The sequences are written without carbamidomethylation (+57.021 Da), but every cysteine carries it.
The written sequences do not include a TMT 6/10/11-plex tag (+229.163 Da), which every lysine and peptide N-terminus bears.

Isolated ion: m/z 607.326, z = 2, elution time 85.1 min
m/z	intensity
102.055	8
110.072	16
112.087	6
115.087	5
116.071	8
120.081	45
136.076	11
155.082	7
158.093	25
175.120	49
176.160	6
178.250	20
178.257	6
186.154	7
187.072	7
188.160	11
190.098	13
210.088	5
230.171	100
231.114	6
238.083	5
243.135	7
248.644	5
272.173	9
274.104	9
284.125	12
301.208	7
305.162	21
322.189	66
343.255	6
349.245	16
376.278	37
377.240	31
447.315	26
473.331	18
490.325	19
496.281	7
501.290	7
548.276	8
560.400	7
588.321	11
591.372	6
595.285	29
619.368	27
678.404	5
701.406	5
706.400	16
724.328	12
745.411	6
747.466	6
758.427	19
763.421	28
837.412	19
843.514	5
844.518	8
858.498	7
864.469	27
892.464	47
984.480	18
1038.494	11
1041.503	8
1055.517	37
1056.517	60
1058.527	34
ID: FLESGEFR
Estimated confidence: secure
Other candidates: -
Modifications: only the fixed ones
Explained intensity: 56%
Cleavages seen: 7 of 7
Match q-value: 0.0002
Protein: Stage 0 sporulation protein A homolog (Dhaf_4674, B8FXS0)
Species: Desulfitobacterium hafniense
Fragment ions: 175.120 -> y1+, 322.189 -> y2+, 595.285 -> y5+, 724.328 -> y6+, 837.412 -> y7+, 377.240 -> b1+, 490.325 -> b2+, 619.368 -> b3+, 706.400 -> b4+, 763.421 -> b5+, 892.464 -> b6+, 158.093 -> y1-NH3+, 305.162 -> y2-NH3+, 745.411 -> b5-H2O+, 349.245 -> a1+, 591.372 -> a3+, 678.404 -> a4+, 864.469 -> a6+, 187.072 -> int GE, 243.135 -> int LE, 274.104 -> int ESG, 102.055 -> imm(E), 112.087 -> imm(R-NH3), 120.081 -> imm(F), 230.171 -> whole tag

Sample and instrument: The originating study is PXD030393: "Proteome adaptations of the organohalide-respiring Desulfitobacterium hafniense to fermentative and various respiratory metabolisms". Origin (species): Desulfitobacterium hafniense DCB-2. Recorded for this sample: strain: DCB-2; material: cells; extract: OFF-Gel peptide fraction; fraction: 02. Enzyme: trypsin. The fragmentation method was HCD, and the measurements were made on Orbitrap Fusion Lumos.